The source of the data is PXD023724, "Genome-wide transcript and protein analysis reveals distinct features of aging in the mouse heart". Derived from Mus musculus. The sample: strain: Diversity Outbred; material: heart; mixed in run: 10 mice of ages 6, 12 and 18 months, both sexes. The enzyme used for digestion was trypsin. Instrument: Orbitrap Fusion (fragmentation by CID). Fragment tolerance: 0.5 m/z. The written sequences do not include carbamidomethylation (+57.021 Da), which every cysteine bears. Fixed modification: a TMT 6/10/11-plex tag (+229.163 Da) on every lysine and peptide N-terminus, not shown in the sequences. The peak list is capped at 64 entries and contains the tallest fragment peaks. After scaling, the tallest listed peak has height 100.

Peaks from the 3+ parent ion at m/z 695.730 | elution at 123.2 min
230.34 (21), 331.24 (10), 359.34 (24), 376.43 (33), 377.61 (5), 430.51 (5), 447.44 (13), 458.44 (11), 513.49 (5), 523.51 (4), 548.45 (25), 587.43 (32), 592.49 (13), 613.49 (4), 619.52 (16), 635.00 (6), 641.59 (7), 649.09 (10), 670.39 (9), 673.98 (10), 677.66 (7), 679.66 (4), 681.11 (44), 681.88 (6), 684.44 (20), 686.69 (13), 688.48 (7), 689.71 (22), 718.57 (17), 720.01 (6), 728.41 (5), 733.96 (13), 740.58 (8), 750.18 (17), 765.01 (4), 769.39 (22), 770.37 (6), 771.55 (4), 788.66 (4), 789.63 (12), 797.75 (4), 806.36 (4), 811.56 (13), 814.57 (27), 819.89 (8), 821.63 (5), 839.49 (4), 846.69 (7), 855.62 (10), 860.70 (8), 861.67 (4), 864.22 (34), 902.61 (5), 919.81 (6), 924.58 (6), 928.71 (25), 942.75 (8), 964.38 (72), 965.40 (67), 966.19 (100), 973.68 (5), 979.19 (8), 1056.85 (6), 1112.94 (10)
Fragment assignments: none made
Best candidate: no reliable match